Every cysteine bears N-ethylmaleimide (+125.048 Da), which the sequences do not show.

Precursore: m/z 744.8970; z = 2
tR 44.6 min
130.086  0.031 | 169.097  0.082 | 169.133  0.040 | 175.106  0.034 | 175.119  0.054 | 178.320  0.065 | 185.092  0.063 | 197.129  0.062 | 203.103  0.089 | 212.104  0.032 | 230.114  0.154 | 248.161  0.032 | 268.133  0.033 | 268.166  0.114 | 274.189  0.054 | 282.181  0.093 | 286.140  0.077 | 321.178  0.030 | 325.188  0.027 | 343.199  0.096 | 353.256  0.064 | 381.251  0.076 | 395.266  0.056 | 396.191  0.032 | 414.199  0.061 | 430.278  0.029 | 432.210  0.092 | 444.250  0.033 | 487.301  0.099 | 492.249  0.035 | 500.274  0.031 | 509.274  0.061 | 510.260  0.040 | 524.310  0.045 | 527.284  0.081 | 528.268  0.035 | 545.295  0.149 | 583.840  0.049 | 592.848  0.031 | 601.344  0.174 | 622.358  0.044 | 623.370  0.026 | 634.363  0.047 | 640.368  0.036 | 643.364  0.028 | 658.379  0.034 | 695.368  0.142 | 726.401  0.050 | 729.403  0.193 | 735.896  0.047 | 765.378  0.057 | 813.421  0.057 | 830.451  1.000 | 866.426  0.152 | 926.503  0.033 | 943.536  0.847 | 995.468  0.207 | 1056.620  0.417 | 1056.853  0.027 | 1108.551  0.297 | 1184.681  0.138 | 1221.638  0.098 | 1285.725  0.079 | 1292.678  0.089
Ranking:
1) VPAILETSSNTQTK (prob. 99%)
Modified residues: none | Formula: C63H109N17O24 | Calculated mass: 1487.7831 Da | Share of listed intensity explained: 25% | Backbone bonds with an ion: 8 of 13 | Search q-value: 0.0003 | Precursor neutral mass: 1487.779 Da | Residues the ladder does not order: S8-Q12, T13-K14
Peak labels: 248.161 [y2], 765.378 [y7], 866.426 [y8], 995.468 [y9], 1108.551 [y10], 1221.638 [y11], 1292.678 [y12], 695.368 [y13++], 197.129 [b2], 268.166 [b3], 381.251 [b4], 130.086 [y1-NH3], 169.133 [a2], 353.256 [a4], 735.896 [prec-H2O++], 282.181 [int(PAI)], 395.266 [int(PAIL)], 524.310 [int(PAILE)]
Apparently also in the isolation window: TTTQLITQNGGVVR [z=2] - 175.119 [y1], 203.103 [b2], 274.189 [y2], 430.278 [y4], 432.210 [b4], 487.301 [y5], 545.295 [b5], 601.344 [y6], 658.379 [b6], 729.403 [y7], 830.451 [y8], 943.536 [y9], 1056.620 [y10], 1184.681 [y11], 1285.725 [y12]

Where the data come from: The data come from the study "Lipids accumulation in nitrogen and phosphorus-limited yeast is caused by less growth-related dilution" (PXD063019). The study covers Yarrowia lipolytica and Rhodotorula toruloides. Sample conditions: strain: IFO0880; material: cells; method: label-free data-dependent acquisition, Orbitrap Fusion Lumos. Enzymatic digestion was performed using trypsin. Spectra were acquired by HCD fragmentation.